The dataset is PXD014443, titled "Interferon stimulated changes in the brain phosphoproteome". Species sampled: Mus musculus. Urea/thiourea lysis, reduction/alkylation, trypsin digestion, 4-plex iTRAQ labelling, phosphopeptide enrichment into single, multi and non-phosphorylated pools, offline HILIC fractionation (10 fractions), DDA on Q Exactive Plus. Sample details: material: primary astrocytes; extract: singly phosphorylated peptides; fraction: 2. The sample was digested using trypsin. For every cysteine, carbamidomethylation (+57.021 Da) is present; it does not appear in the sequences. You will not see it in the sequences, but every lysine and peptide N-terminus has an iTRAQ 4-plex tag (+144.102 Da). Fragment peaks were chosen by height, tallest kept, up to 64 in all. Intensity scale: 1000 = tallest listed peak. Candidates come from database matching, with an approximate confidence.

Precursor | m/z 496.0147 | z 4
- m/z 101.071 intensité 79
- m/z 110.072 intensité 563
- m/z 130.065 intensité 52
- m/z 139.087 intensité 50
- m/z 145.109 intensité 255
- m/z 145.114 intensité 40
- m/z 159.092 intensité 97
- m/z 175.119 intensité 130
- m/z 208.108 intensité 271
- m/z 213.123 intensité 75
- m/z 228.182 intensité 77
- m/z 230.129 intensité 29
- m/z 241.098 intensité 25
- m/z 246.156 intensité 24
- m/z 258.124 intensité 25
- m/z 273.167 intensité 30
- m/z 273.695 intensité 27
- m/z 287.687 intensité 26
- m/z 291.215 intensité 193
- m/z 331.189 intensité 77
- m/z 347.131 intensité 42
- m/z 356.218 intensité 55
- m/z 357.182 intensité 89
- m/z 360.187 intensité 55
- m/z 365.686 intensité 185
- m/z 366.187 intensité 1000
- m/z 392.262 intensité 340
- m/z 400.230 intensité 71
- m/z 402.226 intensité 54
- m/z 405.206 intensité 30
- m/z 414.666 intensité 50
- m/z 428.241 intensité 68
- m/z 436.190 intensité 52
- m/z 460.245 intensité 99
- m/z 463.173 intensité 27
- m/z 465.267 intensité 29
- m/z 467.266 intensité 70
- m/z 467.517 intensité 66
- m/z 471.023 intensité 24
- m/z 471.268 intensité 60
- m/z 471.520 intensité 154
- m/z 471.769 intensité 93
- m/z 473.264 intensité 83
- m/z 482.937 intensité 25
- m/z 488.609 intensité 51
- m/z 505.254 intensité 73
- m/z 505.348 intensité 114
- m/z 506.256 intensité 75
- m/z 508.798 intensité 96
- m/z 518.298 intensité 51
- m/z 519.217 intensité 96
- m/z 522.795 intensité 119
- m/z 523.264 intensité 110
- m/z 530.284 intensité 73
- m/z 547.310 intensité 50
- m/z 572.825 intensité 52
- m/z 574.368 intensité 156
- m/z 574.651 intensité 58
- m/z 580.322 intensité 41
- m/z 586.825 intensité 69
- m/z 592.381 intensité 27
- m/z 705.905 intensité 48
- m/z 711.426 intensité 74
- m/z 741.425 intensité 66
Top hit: WAAGQNKQHS[Phospho]ITK
Probability correct: 99%
Not ruled out: -
Modifications: phosphorylation on S10; Monoisotopic mass: 1980.0308 Da; Share of listed intensity explained: 44%; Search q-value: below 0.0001; From protein: Endothelial differentiation-related factor 1 (Edf1, Q9JMG1); Measured neutral mass: 1980.030 Da; Order not shown by the fragments: Q5-K7, H9-S10
Assigned peaks: 101.071: imm(Q); 110.072: imm(H); 145.109: cleaved tag; 159.092: imm(W); 287.687: y4-H3PO4++; 291.215: y1; 331.189: b1; 356.218: y5-H3PO4++; 392.262: y2; 402.226: b2; 405.206: y5++; 471.520: precursor-H3PO4++++; 471.769: precursor-H3PO4++++ 13C; 473.264: b3; 505.348: y3; 522.795: b7++; 530.284: b4; 574.368: y4-H3PO4; 586.825: b8++; 705.905: y10-H3PO4++; 711.426: y5-H3PO4; 741.425: y11-H3PO4++